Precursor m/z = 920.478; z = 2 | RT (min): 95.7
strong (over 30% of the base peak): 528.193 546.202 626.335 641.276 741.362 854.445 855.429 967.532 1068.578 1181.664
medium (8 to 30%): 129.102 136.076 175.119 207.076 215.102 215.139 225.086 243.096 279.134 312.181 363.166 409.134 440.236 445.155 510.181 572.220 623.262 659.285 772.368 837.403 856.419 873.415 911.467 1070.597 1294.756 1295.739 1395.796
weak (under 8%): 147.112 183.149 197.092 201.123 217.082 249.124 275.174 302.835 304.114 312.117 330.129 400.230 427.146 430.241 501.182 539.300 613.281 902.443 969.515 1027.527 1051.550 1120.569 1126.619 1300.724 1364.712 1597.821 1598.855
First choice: [+42.0106]-EASDTLLTLLDSVQHR
Estimated confidence: 0.85
Runners-up: none
Theoretical neutral mass: 1838.9374 Da
Protein's organism: Mus musculus
Order taken from the database: E1-A2
Peak annotations: y(1) at 175.119, y(2) at 312.181, y(3) at 440.236, y(4) at 539.300, y(5) at 626.335, y(6) at 741.362, y(7) at 854.445, y(8) at 967.532, y(9) at 1068.578, y(10) at 1181.664, y(11) at 1294.756, y(12) at 1395.796, b(2) at 243.096, b(3) at 330.129, b(4) at 445.155, b(5) at 546.202, b(6) at 659.285, b(7) at 772.368, b(8) at 873.415, y(9)-NH3 at 1051.550, b(2)-H2O at 225.086, b(3)-H2O at 312.117, b(4)-H2O at 427.146, b(5)-H2O at 528.193, b(6)-H2O at 641.276, a(2) at 215.102, precursor-H2O++ at 911.467, int TL at 215.139, int DT at 217.082, int SDT at 304.114

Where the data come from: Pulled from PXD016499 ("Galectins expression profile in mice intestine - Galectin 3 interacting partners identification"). Derived from Mus musculus. Enzyme: trypsin. Fragmentation = HCD.